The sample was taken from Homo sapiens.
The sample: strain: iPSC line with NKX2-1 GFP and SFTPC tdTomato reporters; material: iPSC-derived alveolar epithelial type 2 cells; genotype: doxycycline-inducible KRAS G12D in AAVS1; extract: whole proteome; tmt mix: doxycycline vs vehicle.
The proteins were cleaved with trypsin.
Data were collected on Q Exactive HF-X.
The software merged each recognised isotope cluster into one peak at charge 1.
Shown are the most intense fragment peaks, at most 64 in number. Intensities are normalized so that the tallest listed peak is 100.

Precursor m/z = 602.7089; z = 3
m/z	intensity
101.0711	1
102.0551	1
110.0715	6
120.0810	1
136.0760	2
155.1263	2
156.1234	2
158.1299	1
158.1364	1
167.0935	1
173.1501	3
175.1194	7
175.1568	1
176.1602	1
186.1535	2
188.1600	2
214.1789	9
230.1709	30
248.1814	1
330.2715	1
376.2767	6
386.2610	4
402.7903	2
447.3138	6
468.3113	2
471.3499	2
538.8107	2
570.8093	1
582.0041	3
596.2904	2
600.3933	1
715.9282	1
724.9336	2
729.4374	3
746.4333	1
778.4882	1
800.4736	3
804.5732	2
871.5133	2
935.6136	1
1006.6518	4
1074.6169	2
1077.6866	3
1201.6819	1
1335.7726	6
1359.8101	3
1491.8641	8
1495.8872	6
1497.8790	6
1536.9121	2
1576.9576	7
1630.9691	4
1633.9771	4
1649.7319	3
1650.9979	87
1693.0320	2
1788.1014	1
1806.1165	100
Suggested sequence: LK(tmt)EEAAMK(tmt)AK(tmt) 90%
Intensity explained: 48%
Bond coverage: 9 of 9
Protein: Protein FAM162A (FAM162A, Q96A26)
Neutral mass: 1805.105 Da
Ions assigned:
101.0711	1	?
102.0551	1	E immonium
110.0715	6	?
120.0810	1	?
136.0760	2	?
155.1263	2	?
156.1234	2	?
158.1299	1	?
158.1364	1	?
167.0935	1	?
173.1501	3	?
175.1194	7	?
175.1568	1	?
176.1602	1	?
186.1535	2	?
188.1600	2	?
214.1789	9	?
230.1709	30	intact tag
248.1814	1	?
330.2715	1	?
376.2767	6	y1
386.2610	4	?
402.7903	2	y3(2+)
447.3138	6	y2
468.3113	2	y4(2+)
471.3499	2	b2
538.8107	2	?
570.8093	1	?
582.0041	3	?
596.2904	2	?
600.3933	1	b3
715.9282	1	b9(2+)
724.9336	2	?
729.4374	3	b4
746.4333	1	?
778.4882	1	?
800.4736	3	b5
804.5732	2	y3
871.5133	2	b6
935.6136	1	y4
1006.6518	4	y5
1074.6169	2	?
1077.6866	3	y6
1201.6819	1	?
1335.7726	6	y8
1359.8101	3	b8
1491.8641	8	?
1495.8872	6	?
1497.8790	6	?
1536.9121	2	?
1576.9576	7	?
1630.9691	4	?
1633.9771	4	?
1649.7319	3	?
1650.9979	87	?
1693.0320	2	y9
1788.1014	1	?
1806.1165	100	parent